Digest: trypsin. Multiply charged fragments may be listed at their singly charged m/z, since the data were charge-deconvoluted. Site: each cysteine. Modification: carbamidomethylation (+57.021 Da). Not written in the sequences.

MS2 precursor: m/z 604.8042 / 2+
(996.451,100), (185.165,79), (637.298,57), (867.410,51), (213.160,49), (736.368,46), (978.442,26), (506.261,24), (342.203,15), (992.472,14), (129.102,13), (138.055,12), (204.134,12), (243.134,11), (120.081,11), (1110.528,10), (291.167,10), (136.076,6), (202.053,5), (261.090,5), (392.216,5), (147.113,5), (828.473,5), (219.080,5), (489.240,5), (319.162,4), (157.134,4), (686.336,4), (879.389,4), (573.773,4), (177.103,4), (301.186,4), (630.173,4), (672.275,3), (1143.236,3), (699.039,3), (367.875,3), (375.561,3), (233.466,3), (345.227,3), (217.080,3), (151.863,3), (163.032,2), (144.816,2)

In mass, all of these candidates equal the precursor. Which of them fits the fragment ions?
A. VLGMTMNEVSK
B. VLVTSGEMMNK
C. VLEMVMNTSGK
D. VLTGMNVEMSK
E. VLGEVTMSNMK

It's C: VLEMVMNTSGK. Matches (b and y ions) = 3 for A, 3 for B, 11 for C, 3 for D and 3 for E.

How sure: 99%
Peak assignments:
996.451: y9
185.165: a2
637.298: y6
867.410: y8
213.160: b2
736.368: y7
978.442: y9-H2O
506.261: y5
342.203: b3
129.102: y1-H2O
204.134: y2
243.134: int LE
291.167: y3
261.090: int EM
392.216: y4
147.113: y1